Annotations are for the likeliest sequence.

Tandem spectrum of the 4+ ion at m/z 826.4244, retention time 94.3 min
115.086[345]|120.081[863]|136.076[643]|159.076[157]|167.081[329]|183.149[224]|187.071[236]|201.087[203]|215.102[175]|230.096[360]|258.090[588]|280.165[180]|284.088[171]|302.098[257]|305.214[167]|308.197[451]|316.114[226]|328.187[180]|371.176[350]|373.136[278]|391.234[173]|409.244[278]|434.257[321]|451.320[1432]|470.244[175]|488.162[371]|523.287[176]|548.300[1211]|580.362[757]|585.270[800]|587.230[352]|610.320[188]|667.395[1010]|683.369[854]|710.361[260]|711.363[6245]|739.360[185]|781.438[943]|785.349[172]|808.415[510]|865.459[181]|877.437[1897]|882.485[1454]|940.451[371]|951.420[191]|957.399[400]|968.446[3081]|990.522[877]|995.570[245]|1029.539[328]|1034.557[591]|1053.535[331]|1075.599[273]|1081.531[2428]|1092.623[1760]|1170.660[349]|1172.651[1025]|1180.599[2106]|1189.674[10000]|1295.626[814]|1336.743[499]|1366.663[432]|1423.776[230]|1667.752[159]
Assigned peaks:
451.32: y1
580.36: y2
667.40: y3
781.44: y4
882.49: y5
995.57: y6
1092.62: y7
1189.67: y8
1336.74: y9
1423.78: y10
434.26: b1
548.30: b2
711.36: b3
808.42: b4
968.45: b5
1081.53: b6
1180.60: b7
1295.63: b8
1366.66: b9
1667.75: b12
865.46: y5-NH3
1075.60: y7-NH3
1172.65: y8-NH3
1053.54: y17-NH3²⁺
951.42: b5-NH3
683.37: a3
940.45: a5
159.08: internal-DA-CO
187.07: internal-DA
201.09: internal-AE
215.10: internal-VD
230.10: internal-PC[+57.0215]-CO
258.09: internal-PC[+57.0215]
284.09: internal-EGD-H2O
302.10: internal-EGD
308.20: internal-PPI
316.11: internal-DAE
328.19: internal-LVD
371.18: internal-PC[+57.0215]L
373.14: internal-DAEG
409.24: internal-PPIT
470.24: internal-PC[+57.0215]LV
523.29: internal-PPITN
585.27: internal-PC[+57.0215]LVD
610.32: internal-PPITNS
120.08: imm. F
136.08: imm. Y
305.21: tag ion
Peptide candidates: {"[+304.2071]-ENYPC[+57.0215]LVDAEGDVISFPPITNSEK[+304.2071]": "secure"}
Modifications: a TMTpro tag on the N-terminus, carbamidomethylation on C5 and a TMTpro tag on K24 | Calculated monoisotopic mass: 3301.6674 Da | Error: +0.3 ppm | Share of listed intensity explained: 87% | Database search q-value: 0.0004 | Organism: Rattus norvegicus | Neutral mass: 3301.668 Da | Residues the ladder does not order: E10-D12, V13-I14

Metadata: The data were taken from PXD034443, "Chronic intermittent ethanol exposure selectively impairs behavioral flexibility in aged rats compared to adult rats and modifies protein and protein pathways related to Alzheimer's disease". Sample from Rattus norvegicus. Conditions of this sample: material: hippocampus; time: young adult (8 weeks old at start); tmt mix: ethanol gavage and water gavage rats; fraction: 20. Digestion of the proteins employed trypsin. Analysis was carried out on Q Exactive HF.